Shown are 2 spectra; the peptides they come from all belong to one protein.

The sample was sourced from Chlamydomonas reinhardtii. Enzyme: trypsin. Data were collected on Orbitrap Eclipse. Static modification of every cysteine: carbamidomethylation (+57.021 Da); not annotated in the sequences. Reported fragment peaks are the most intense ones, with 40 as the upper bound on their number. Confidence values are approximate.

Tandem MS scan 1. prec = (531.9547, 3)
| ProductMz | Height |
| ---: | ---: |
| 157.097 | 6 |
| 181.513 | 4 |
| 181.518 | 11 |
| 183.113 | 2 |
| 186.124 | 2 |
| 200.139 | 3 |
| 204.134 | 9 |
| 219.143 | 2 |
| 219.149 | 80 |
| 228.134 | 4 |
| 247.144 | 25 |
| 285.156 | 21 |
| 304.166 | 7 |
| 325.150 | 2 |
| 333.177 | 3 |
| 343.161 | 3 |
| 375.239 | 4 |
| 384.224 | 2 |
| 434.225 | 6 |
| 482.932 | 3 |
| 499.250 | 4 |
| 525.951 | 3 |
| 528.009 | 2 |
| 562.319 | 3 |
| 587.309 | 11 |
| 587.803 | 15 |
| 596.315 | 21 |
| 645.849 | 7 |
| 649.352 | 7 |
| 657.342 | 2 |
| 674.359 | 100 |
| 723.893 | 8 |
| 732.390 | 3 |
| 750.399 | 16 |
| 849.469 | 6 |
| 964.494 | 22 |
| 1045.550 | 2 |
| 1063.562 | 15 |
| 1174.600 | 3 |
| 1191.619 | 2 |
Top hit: FVGVQVDVTSKTEGK
Est. probability: 99%
What each peak is: 204.134 y2; 333.177 y3; 434.225 y4; 562.319 y5; 649.352 y6; 750.399 y7; 849.469 y8; 964.494 y9; 1063.562 y10; 1191.619 y11; 596.315 y11++; 645.849 y12++; 674.359 y13++; 723.893 y14++; 482.932 y14+++; 247.144 b2; 304.166 b3; 186.124 y2-H2O; 732.390 y7-H2O; 1045.550 y10-H2O; 1174.600 y11-NH3; 587.309 y11-H2O++; 587.803 y11-NH3++; 219.149 a2; 525.951 p-H2O+++; 157.097 int. VG; 200.139 int. VQ-CO; 228.134 int. VQ; 285.156 int. GVQ; 343.161 int. QVD; 384.224 int. VGVQ

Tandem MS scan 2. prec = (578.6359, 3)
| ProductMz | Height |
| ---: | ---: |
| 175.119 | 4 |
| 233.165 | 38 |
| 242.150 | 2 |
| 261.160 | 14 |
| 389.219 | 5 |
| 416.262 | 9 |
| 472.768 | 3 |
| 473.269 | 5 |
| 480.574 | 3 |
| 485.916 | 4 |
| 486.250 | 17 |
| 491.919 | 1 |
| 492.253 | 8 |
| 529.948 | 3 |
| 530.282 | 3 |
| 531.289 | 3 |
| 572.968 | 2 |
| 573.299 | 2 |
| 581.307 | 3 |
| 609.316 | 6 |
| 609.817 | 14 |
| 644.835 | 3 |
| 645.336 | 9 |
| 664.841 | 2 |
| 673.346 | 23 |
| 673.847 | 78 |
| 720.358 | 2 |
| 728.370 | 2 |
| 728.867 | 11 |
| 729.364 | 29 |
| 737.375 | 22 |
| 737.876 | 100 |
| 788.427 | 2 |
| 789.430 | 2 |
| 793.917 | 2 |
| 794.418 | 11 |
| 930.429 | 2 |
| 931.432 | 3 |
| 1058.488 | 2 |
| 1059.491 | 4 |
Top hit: FLQGAGTDRGTVDQIR
Est. probability: 99%
What each peak is: 175.119 y1; 416.262 y3; 531.289 y4; 788.427 y7; 472.768 y8++; 530.282 y9++; 609.316 y11++; 644.835 y12++; 673.346 y13++; 737.375 y14++; 491.919 y14+++; 793.917 y15++; 261.160 b2; 389.219 b3; 728.370 y14-H2O++; 728.867 y14-NH3++; 233.165 a2

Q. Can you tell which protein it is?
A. Phototropin (PHOT, Q8LPD9).

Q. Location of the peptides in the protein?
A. FVGVQVDVTSKTEGK (116-130), FLQGAGTDRGTVDQIR (252-267).

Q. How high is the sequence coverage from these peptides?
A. Residue count: 31 covered of 749 total (4%).